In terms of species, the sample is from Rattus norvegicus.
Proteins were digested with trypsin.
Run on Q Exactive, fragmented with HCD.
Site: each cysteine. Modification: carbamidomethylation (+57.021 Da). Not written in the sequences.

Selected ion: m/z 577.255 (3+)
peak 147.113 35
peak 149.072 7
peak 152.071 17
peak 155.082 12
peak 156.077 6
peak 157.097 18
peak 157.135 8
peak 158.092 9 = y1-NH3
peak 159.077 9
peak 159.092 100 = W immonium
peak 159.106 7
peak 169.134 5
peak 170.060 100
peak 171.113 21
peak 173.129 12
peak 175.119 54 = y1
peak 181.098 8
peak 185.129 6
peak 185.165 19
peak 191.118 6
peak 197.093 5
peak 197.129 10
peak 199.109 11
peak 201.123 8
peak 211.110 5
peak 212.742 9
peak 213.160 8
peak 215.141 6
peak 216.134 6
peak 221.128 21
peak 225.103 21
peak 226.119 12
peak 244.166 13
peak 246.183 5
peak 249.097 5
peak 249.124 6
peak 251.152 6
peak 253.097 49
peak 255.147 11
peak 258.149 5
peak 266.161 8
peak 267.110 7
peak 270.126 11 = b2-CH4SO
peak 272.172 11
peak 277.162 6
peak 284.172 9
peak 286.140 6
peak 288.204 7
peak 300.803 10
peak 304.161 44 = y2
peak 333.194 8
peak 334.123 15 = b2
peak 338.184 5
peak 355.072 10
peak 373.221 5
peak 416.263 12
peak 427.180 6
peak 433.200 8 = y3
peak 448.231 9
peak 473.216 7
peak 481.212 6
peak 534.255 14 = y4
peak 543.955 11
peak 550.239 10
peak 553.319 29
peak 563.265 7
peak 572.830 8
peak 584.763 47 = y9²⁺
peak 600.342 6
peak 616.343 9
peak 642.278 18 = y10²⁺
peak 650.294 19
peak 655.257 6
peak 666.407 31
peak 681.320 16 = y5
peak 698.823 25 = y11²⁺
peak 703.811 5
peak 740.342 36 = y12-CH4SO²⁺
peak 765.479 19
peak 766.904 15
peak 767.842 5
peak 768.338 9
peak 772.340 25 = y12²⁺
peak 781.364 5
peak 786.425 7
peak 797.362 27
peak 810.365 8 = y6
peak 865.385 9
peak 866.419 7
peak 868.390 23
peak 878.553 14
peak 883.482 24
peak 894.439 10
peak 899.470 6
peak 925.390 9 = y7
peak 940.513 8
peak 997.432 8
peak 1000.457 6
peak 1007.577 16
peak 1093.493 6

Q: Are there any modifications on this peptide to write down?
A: Yes, report oxidation on M2.

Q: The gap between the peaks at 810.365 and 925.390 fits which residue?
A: The observed gap, 115.025, agrees with the residue mass of aspartate (D), 115.027.

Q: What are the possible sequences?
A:
- WM[Oxidation]IDSRDEFTEER: 0.99